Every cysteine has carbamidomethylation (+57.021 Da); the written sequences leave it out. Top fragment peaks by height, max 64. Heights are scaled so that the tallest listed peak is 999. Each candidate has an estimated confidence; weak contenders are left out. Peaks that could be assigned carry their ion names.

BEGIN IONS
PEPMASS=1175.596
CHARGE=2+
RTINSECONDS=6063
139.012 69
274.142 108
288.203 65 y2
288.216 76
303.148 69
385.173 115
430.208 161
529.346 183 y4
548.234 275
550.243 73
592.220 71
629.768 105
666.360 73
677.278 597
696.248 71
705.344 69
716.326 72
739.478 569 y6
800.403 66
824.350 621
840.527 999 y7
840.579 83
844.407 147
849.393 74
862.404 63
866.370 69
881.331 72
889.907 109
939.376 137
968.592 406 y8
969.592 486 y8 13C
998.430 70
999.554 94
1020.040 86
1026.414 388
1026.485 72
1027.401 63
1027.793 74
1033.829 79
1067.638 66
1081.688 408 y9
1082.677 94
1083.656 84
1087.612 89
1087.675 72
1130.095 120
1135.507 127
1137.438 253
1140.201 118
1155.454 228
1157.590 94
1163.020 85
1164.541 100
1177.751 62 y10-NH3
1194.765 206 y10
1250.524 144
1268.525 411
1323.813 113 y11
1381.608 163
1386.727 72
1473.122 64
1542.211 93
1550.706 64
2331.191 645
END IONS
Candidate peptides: {"GSLQYEFDSELLQTPIQLLR": 0.90}
Backbone bonds with an ion: 8 of 19
Residues the ladder does not order: G1-S9, P15-I16, Q17-L18, L19-R20

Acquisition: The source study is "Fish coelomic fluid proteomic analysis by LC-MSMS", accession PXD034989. Protein cleavage by trypsin. Measured on timsTOF Pro.